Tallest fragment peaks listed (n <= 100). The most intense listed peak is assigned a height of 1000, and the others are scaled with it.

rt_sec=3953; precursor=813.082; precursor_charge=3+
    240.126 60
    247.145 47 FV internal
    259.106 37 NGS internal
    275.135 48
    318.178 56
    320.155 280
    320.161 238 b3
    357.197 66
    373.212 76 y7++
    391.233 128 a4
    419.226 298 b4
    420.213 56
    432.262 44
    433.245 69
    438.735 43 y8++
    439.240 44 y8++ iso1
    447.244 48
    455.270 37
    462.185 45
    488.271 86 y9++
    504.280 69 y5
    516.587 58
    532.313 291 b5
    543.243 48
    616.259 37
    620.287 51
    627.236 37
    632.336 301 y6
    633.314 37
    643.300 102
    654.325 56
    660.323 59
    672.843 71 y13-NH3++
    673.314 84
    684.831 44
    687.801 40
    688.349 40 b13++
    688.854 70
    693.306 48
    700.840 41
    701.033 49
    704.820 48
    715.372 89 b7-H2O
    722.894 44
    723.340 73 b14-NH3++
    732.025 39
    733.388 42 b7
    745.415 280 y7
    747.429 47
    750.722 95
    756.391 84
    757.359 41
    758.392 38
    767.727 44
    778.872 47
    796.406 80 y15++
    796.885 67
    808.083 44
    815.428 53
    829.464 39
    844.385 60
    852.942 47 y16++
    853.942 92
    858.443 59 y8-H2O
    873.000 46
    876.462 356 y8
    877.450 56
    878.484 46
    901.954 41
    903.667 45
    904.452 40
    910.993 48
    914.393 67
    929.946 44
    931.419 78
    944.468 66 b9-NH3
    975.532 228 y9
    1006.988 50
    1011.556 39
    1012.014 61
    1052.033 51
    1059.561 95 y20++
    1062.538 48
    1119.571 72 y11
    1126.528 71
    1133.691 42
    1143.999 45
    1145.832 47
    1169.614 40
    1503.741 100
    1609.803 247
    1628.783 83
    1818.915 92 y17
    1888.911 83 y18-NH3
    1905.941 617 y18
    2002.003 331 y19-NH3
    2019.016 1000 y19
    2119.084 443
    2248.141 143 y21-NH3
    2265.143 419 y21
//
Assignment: TAFVLSNIDDKNGSVMLQNTAAK (0.99)
Modified residues: none
Formula: C104H173N29O36S
Explained intensity: 57%
Bond coverage: 14 of 22
Species: Flavobacterium johnsoniae
Observed mass: 2436.224 Da

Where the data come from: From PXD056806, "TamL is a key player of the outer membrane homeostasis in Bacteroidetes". Sampled organism(s): Flavobacterium johnsoniae. Sample details: medium: CYE medium. The peptides result from digestion with trypsin. Acquired on timsTOF Pro.